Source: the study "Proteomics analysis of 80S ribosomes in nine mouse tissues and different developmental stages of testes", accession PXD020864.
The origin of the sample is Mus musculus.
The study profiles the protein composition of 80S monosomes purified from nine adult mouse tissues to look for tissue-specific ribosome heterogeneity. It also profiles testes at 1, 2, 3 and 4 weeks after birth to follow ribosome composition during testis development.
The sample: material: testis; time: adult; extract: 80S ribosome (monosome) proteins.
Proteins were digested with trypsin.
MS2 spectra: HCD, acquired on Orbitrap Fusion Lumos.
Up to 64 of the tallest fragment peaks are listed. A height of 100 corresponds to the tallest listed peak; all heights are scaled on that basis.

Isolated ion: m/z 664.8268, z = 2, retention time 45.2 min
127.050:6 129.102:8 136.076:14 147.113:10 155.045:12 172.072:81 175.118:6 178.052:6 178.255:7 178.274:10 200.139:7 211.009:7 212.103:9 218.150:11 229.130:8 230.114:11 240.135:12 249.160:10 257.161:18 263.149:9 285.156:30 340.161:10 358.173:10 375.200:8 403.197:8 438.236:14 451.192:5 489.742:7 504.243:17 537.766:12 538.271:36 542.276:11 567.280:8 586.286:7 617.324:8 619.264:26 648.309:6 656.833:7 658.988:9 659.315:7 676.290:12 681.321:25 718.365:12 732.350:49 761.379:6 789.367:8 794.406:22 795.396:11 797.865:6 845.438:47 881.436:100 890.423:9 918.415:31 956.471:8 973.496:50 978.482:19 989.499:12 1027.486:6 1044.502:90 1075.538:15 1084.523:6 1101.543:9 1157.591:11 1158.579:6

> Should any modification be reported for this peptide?
No, there is none to report.

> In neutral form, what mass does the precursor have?
The m/z less the proton mass (1.00728), all multiplied by 2, is 1327.639 Da.

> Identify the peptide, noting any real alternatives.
{"GNIYSLNEGYAK": 0.99}

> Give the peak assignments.
147.113 [y_1+]; 218.150 [y_2+]; 438.236 [y_4+]; 567.280 [y_5+]; 681.321 [y_6+]; 794.406 [y_7+]; 881.436 [y_8+]; 1044.502 [y_9+]; 1157.591 [y_10+]; 172.072 [b_2+]; 285.156 [b_3+]; 129.102 [y_1-H2O+]; 200.139 [y_2-H2O+]; 155.045 [b_2-NH3+]; 257.161 [a_3+]; 136.076 [imm. Y]

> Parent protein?
Fructose-1,6-bisphosphatase 1 (Fbp1, Q9QXD6), residues 207 to 218; number of other genes with the same peptide: 1.

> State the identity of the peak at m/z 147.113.
The ion y_1+ gives the peak at m/z 147.113; it corresponds to the last residue (K), charge 1+.

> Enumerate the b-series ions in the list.
b2 and b3.

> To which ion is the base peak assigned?
The peak at m/z 881.436 is assigned to y_8+, which represents the last 8 residues (SLNEGYAK), charge 1+.